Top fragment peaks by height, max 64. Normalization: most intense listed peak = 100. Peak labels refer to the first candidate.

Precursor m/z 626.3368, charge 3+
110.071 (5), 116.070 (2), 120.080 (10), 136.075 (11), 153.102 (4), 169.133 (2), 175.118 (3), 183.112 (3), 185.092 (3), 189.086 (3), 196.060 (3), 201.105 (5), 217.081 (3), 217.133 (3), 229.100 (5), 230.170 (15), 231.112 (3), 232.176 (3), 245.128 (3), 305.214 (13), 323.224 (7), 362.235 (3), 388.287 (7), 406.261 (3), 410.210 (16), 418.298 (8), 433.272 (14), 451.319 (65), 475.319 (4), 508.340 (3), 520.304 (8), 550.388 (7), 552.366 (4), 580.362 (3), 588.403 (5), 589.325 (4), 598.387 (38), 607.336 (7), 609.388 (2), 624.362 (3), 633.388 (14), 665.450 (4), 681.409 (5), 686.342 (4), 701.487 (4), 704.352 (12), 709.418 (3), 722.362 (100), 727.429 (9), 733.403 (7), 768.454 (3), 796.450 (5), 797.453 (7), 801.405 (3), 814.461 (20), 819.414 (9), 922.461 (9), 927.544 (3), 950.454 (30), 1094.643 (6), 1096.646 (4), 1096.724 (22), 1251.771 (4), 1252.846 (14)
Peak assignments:
451.319 → y1
598.387 → y2
727.429 → y3
814.461 → y4
927.544 → y5
433.272 → b1
520.304 → b2
607.336 → b3
722.362 → b4
819.414 → b5
950.454 → b6
709.418 → y3-H2O
796.450 → y4-H2O
589.325 → b3-H2O
704.352 → b4-H2O
801.405 → b5-H2O
922.461 → a6
189.086 → int. SE-CO
201.105 → int. PM-CO
217.081 → int. SE
229.100 → int. PM
120.080 → imm F
305.214 → whole tag
Shortlist:
1. (+304.21)-QSSDPMLSEFK(+304.21) (0.99)
Modifications: a TMTpro tag on the N-terminus and a TMTpro tag on K11
Formula: C70[13C]14H135N15[15N]4O26S
Calculated monoisotopic mass: 1875.9897 Da
Mass error: -0.6 ppm
Matched intensity: 61%
From protein: Rho guanine nucleotide exchange factor 1 (Arhgef1, Q61210)
Residues: 628-638
Neutral mass: 1875.989 Da

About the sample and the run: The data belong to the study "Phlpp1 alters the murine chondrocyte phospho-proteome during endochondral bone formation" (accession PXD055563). The sample was sourced from Mus musculus. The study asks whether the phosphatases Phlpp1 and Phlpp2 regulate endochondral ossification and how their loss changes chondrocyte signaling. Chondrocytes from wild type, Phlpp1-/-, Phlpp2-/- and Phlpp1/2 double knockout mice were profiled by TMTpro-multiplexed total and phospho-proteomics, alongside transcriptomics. Experimental condition: material: chondrocytes; extract: total protein (unenriched); fraction: 12. Enzyme used for proteolysis: trypsin. The measurements were made on Orbitrap Fusion Lumos.